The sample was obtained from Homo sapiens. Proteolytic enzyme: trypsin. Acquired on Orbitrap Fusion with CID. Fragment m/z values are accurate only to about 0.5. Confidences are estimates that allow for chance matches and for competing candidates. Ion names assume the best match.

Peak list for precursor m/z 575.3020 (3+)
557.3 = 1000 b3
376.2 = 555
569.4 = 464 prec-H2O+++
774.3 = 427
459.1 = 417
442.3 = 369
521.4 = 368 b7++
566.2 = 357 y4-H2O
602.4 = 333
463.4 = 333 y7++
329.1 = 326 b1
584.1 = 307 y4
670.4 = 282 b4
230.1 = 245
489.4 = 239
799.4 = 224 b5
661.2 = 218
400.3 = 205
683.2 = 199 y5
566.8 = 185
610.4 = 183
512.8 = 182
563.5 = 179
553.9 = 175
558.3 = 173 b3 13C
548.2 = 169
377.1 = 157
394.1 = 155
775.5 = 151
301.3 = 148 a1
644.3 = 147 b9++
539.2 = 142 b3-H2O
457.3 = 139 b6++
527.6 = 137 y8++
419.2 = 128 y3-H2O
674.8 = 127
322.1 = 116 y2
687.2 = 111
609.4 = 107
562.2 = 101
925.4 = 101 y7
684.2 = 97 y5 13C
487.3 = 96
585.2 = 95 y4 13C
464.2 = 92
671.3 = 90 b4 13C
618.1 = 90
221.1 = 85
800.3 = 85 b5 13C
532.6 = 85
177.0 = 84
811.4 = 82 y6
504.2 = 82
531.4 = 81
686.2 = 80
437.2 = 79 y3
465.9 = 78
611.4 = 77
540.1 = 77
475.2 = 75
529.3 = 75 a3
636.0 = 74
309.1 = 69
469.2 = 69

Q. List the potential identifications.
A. [TMT6plex]-VDIIENQVM[Oxidation]DFR
Certainty: 99%
Close rivals: none found

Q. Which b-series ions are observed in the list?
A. b1, b3, b4, b5, b6, b7 and b9.

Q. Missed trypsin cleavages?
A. Zero.

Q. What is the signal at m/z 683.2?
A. m/z 683.2: y5, the last 5 residues (VMDFR), charge 1+.